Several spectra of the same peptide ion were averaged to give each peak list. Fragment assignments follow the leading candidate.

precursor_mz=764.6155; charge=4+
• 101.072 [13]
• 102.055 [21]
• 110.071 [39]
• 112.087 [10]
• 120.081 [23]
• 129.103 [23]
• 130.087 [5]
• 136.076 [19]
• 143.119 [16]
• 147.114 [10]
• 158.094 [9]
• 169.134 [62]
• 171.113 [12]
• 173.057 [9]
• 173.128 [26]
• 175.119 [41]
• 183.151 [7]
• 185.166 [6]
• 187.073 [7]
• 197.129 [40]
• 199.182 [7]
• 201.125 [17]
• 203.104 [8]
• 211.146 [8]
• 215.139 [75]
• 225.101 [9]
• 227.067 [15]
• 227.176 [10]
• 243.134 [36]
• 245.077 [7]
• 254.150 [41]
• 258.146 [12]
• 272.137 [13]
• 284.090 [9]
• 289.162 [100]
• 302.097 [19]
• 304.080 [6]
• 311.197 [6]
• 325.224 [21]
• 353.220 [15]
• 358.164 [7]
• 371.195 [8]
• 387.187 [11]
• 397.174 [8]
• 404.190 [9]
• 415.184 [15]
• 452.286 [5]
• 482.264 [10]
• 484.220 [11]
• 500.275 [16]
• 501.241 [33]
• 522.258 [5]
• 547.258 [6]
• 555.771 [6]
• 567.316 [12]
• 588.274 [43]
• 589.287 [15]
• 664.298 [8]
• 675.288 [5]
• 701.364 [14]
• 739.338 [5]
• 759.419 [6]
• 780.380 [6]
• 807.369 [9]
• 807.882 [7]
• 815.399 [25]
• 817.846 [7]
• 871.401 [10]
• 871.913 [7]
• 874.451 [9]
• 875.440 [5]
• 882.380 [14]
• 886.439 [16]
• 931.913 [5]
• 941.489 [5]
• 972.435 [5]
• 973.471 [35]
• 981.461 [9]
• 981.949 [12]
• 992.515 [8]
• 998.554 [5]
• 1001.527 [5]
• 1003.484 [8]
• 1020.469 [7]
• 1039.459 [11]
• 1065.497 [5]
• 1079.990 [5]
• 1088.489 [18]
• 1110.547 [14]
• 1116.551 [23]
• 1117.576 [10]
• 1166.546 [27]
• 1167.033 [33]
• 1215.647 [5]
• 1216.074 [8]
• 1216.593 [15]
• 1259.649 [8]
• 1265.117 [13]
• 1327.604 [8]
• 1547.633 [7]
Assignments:
E immonium 102.055
H immonium 110.071
R-NH3 immonium 112.087
internal GL-CO 143.119
y1-NH3 158.094
internal PV-CO 169.134
internal GL 171.113
internal DG 173.057
internal IS-CO 173.128
y1 175.119
internal LP-CO 183.151
internal EG 187.073
internal PV 197.129
internal IS 201.125
internal LP 211.146
a2 215.139
internal HS 225.101
internal ED-H2O 227.067
b2 243.134
internal ED 245.077
internal PVG 254.150
y2-NH3 272.137
internal EDG-H2O 284.090
y2 289.162
internal EDG 302.097
internal PVGV 353.220
b3 358.164
internal GVVD 371.195
a4 387.187
b4-H2O 397.174
y3 404.190
b4 415.184
internal PVGVV 452.286
y4-NH3 484.220
y4 501.241
y10-NH3^2 547.258
y10^2 555.771
internal PVGVVD 567.316
y5 588.274
y5 M+1 589.287
y12^2 664.298
y6 701.364
y7 815.399
y15^2 817.846
y16^2 882.380
y8 886.439
y17^2 931.913
y18-H2O^2 972.435
y9 973.471
y18^2 981.461
y18^2 M+1 981.949
y20-NH3^2 1079.990
y20^2 1088.489
y10 1110.547
y22^2 1166.546
y22^2 M+1 1167.033
y23^2 1216.074
y23^2 M+1 1216.593
y12 1327.604
Ranking: {"LEDGLPVGVVDVVEGLDGC(cam)HSANISPDNR with a sodium ion in place of a proton (+21.982 Da); the site is not settled": "99%"}
Organism: Escherichia coli

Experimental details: The sample comes from Escherichia coli. Spectra were acquired by HCD fragmentation.